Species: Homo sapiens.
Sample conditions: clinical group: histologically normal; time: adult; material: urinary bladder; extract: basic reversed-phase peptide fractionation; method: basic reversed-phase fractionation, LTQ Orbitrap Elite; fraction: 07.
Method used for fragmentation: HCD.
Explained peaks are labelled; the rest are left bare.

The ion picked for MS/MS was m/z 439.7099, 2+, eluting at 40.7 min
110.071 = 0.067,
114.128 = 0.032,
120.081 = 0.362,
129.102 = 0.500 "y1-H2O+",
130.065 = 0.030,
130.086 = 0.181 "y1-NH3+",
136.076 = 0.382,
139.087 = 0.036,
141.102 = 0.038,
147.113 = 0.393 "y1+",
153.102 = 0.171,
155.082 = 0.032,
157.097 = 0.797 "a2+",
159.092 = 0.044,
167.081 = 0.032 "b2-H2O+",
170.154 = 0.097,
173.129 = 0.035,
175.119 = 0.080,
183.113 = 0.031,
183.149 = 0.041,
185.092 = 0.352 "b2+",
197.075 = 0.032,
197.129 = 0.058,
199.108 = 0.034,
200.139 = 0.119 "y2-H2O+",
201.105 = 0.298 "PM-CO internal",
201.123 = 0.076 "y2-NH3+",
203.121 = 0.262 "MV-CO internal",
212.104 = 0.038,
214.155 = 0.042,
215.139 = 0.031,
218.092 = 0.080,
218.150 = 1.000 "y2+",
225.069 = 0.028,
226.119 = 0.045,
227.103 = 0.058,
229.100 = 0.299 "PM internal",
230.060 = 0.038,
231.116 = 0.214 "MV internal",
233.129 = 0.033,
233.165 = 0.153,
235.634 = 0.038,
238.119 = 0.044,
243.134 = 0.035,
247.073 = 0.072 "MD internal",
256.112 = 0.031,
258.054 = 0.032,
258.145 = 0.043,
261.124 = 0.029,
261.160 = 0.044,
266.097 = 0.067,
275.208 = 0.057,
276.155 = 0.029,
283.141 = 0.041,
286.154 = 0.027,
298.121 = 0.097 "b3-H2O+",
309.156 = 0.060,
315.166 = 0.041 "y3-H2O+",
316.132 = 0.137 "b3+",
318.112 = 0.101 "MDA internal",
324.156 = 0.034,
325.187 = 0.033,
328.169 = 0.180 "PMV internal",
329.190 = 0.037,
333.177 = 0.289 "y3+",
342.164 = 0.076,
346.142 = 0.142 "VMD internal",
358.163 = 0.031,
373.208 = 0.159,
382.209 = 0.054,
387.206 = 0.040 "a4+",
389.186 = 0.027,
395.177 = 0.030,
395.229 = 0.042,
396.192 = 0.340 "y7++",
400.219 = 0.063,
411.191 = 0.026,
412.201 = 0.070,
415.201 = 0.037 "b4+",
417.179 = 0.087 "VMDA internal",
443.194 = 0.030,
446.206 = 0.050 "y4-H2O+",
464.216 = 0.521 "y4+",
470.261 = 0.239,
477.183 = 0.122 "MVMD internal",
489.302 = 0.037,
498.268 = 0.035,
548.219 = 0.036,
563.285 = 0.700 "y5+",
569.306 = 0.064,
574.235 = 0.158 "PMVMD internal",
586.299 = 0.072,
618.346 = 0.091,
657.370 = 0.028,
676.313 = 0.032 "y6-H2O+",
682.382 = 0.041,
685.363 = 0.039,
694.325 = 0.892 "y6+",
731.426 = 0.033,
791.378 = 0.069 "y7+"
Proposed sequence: SPMVMDAK (prob. 0.99)
Formula: C36H63N9O12S2; Monoisotopic mass: 877.4038 Da; Bond coverage: 7 of 7; Protein match: Vinculin (VCL, P18206); Location: 795-802; Species: Homo sapiens; Observed mass: 877.405 Da